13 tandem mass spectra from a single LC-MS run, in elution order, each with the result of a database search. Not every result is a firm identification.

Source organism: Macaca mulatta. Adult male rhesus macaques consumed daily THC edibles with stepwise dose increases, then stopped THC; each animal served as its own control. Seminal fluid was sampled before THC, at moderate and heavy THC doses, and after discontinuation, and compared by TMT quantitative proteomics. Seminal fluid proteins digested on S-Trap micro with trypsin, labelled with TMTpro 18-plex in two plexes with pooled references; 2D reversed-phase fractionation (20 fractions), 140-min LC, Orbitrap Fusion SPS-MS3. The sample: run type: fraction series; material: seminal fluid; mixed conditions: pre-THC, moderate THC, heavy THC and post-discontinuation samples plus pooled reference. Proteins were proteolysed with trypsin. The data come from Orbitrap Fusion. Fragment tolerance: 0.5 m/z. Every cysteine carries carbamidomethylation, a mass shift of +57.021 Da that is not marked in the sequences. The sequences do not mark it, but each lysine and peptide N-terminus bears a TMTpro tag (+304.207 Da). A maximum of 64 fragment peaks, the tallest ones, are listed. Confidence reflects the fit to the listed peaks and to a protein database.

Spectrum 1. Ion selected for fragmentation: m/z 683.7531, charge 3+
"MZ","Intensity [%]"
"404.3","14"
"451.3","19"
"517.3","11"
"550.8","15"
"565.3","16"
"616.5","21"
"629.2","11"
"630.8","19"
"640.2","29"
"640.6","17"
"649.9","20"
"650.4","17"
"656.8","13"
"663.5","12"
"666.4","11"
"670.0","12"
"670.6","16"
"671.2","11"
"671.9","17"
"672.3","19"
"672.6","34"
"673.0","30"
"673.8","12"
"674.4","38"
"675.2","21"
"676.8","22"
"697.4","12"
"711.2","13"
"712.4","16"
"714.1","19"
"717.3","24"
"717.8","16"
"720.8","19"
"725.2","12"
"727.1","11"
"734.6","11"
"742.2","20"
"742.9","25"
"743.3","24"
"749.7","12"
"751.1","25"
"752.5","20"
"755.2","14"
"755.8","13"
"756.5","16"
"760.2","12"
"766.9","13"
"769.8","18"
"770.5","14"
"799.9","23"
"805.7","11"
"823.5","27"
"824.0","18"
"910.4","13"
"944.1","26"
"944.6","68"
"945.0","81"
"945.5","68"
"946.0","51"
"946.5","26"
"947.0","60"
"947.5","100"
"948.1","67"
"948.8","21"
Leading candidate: VLVSYKGENK
Assignment confidence: likely, 80%
Assigned peaks:
b1 404.3
y1 451.3
b2 517.3
y2 565.3
b3 616.5
b6²⁺ 649.9
y7²⁺ 717.3
b8²⁺ 742.9
y8²⁺ 766.9
y9²⁺ 823.5

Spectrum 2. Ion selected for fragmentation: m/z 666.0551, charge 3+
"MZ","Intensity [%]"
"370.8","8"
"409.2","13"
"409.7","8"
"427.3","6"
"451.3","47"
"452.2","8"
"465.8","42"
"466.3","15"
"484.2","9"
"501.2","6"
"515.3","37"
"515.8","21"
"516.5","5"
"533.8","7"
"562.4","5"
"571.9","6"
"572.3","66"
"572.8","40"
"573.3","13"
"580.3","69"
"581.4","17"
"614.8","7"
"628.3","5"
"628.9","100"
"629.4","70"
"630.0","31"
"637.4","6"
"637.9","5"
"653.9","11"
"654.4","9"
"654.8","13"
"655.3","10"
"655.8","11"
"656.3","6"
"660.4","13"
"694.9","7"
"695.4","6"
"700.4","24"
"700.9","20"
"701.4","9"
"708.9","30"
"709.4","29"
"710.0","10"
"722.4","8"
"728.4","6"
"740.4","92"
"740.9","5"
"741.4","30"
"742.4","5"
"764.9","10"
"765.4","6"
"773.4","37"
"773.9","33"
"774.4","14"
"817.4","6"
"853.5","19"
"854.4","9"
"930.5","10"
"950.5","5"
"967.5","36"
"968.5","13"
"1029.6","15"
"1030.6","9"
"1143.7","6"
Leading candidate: no peptide assigned

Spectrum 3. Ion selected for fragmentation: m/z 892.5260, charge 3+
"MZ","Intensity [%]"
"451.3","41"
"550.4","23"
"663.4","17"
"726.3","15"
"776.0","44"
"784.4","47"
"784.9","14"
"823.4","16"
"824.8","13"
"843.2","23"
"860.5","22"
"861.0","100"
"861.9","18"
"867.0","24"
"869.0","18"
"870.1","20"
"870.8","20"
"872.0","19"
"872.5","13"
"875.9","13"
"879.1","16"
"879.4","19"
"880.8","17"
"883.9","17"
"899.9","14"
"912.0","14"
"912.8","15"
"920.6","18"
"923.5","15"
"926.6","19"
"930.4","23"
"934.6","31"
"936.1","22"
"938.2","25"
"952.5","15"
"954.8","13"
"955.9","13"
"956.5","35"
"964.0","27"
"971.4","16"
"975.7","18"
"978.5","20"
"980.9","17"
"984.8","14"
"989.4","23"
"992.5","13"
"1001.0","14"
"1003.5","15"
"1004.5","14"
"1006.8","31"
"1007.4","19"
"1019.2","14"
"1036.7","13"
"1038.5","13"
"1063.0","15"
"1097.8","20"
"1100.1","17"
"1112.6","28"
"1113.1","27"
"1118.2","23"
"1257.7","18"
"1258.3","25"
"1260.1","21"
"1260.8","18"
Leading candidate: no peptide assigned

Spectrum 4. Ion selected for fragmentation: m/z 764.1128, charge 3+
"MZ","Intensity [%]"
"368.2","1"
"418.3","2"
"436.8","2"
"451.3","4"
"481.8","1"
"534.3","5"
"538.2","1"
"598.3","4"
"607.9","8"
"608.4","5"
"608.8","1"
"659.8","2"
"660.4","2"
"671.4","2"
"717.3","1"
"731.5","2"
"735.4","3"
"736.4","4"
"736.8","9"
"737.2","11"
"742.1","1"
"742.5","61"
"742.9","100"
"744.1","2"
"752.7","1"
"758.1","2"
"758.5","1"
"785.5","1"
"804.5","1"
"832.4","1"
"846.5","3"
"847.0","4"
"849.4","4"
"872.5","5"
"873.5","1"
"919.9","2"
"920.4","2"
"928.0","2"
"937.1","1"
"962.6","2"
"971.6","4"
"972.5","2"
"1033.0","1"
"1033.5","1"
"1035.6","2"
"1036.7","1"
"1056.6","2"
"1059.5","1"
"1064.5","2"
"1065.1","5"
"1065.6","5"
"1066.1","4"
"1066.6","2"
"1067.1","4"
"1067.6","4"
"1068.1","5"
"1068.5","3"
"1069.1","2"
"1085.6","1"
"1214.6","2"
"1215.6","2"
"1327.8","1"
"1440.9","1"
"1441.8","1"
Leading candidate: no confident match

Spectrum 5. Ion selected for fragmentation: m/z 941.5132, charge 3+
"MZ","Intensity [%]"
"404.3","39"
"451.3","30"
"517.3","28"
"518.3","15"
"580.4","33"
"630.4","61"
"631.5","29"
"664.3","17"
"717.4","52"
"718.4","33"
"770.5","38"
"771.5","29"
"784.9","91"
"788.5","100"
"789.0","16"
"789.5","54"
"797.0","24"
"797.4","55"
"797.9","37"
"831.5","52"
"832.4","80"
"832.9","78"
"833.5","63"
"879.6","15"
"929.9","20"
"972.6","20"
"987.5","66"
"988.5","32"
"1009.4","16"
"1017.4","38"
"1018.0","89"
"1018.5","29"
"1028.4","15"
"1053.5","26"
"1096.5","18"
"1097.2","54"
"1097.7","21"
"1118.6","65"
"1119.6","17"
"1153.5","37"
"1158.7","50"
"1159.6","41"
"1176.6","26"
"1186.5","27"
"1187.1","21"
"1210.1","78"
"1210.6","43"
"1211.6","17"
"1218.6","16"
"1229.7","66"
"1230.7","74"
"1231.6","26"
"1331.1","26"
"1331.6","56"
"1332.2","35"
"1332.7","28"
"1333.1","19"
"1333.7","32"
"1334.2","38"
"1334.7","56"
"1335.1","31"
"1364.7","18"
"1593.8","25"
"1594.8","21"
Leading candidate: not identified

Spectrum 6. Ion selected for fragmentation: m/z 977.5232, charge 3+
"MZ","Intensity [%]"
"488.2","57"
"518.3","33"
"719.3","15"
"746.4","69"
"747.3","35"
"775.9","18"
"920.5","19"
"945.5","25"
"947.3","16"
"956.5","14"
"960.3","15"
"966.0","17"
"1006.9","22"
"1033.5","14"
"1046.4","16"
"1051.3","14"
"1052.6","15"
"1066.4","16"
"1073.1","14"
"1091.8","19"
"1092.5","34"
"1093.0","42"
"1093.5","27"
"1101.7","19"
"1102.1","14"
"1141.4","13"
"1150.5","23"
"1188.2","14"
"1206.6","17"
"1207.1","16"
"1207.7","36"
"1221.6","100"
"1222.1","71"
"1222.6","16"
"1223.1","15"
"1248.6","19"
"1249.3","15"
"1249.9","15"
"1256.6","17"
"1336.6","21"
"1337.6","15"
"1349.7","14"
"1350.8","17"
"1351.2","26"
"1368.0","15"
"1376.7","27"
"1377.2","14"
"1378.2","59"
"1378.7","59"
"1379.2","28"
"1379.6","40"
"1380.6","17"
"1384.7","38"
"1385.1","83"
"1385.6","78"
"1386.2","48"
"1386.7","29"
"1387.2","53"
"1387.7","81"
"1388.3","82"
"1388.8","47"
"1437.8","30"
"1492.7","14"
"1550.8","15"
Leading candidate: unassigned

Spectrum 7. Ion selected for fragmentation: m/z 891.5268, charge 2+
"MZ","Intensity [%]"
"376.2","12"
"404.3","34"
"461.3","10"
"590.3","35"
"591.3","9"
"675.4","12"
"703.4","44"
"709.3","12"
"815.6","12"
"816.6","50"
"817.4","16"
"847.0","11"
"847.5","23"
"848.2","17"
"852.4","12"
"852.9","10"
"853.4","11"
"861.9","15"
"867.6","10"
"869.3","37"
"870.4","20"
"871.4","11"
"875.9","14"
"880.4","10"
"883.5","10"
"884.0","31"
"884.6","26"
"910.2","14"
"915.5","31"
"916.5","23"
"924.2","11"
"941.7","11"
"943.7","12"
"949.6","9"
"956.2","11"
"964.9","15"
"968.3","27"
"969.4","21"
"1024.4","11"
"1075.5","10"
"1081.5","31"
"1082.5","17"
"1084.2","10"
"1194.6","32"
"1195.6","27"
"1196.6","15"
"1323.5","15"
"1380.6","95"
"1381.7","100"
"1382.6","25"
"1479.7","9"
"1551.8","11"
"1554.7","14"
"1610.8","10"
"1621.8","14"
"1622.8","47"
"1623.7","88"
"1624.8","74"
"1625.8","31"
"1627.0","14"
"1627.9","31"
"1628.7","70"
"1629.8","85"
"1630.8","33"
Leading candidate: not identified

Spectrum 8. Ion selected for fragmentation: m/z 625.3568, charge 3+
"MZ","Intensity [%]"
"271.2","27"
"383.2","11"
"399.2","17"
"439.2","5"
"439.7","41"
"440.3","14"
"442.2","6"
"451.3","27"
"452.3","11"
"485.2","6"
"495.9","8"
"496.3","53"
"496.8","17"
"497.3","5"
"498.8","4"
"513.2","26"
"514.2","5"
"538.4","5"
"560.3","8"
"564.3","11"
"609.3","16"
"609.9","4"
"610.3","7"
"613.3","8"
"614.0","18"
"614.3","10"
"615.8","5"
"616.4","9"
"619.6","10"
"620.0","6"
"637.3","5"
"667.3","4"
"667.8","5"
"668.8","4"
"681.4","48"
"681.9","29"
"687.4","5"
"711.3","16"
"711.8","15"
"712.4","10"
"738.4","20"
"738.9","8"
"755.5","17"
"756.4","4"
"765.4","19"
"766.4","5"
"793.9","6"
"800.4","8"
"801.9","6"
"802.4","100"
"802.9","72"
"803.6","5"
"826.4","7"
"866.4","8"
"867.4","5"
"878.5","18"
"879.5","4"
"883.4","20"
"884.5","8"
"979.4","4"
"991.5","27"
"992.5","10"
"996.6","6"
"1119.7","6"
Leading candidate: M(ox)TCLGLSRPSK
Assignment confidence: toss-up, 40%
Assigned peaks:
y5²⁺ 439.7
b5²⁺ 442.2
y1 451.3
y6²⁺ 496.3
b6²⁺ 498.8
y2 538.4
parent-H2O³⁺ 619.6
y10²⁺ 711.8
b4 826.4
y5 878.5
y5+i 879.5
b5 883.4
b5+i 884.5
y6 991.5
y6+i 992.5
b6 996.6

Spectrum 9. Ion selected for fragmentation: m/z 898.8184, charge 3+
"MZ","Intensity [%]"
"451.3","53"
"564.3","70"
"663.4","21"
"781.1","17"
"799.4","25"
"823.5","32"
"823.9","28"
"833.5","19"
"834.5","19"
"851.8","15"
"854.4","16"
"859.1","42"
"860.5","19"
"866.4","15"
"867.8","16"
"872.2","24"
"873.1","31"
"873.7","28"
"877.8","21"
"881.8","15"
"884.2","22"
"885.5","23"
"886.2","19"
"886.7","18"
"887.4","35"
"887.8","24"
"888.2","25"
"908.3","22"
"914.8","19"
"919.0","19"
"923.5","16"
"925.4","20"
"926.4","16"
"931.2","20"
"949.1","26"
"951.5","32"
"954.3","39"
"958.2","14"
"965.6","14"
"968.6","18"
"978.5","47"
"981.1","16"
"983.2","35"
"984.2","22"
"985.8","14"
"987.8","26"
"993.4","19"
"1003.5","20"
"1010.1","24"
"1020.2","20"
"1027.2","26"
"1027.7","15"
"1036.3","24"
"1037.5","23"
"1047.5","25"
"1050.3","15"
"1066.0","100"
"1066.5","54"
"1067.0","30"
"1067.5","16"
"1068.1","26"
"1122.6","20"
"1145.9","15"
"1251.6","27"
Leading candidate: SFANTLVDVCAYAGSGNVLK
Assignment confidence: very likely, 90%
Assigned peaks:
y1 451.3
y2 564.3
y3 663.4
b12²⁺ 823.5
b13²⁺ 859.1
b14²⁺ 887.4
b15²⁺ 931.2
y7 978.5
b18²⁺ 1066.0
b19²⁺ 1122.6
b9 1251.6

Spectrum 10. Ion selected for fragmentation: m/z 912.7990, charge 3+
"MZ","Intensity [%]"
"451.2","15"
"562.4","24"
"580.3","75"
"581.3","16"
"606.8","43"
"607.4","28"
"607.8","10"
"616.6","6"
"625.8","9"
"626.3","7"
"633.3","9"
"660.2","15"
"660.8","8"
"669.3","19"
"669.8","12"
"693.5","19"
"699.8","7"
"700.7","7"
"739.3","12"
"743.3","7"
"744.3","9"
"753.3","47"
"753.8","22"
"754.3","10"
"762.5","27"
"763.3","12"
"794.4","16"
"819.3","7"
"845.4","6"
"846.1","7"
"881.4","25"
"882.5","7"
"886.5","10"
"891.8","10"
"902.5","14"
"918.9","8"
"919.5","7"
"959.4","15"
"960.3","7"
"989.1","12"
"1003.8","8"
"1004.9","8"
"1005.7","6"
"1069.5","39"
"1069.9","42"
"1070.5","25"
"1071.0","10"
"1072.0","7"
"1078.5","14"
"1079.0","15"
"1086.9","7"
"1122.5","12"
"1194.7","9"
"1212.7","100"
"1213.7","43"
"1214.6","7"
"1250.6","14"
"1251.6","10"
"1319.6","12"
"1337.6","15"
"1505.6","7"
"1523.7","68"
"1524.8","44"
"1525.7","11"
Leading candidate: no reliable match

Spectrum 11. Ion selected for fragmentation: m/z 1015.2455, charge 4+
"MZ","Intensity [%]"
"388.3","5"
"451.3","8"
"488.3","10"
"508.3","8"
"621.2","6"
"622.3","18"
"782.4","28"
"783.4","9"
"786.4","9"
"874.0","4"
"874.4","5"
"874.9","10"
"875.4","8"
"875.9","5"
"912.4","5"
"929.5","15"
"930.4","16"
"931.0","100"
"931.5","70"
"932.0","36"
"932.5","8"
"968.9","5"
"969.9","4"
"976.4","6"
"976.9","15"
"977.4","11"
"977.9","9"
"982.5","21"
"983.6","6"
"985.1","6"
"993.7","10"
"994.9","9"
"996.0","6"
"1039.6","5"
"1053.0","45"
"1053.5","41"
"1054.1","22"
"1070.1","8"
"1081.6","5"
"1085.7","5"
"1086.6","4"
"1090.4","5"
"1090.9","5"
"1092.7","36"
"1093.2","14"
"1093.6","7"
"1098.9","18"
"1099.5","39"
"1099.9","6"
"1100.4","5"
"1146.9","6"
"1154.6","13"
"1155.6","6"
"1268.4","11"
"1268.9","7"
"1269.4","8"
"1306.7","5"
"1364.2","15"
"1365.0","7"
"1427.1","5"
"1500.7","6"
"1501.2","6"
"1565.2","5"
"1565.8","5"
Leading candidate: no confident match

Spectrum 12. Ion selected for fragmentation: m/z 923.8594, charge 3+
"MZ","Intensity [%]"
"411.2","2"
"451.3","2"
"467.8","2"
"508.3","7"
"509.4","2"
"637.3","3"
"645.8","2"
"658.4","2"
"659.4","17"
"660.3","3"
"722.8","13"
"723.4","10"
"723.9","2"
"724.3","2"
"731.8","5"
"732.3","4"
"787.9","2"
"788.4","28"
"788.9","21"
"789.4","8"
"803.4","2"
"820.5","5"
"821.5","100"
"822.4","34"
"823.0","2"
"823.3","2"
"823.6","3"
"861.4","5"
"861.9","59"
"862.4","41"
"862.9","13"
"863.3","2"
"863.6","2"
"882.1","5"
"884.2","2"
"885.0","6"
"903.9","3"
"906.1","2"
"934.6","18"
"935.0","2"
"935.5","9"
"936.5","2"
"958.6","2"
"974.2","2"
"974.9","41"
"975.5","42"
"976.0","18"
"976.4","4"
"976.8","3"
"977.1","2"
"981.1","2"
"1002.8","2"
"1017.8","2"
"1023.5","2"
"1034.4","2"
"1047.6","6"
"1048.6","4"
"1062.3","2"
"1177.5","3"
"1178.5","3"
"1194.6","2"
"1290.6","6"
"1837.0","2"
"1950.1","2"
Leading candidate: unknown

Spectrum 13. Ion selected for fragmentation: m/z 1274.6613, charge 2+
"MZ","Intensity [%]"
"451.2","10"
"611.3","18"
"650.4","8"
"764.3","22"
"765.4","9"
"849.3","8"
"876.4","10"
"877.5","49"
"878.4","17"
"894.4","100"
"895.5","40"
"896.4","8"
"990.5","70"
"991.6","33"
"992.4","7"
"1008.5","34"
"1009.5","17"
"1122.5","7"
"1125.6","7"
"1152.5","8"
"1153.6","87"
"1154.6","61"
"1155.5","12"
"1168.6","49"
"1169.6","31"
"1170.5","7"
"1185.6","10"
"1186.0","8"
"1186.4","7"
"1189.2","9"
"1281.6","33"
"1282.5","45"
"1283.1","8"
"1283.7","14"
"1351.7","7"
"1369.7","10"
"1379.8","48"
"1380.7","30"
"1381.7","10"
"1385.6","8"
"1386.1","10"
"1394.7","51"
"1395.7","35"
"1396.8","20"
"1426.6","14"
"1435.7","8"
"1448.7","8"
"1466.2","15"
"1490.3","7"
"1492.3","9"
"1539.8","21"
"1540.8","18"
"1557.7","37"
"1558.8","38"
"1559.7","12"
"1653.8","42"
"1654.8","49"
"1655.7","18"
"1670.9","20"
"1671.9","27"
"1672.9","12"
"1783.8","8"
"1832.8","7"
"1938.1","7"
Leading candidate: not identified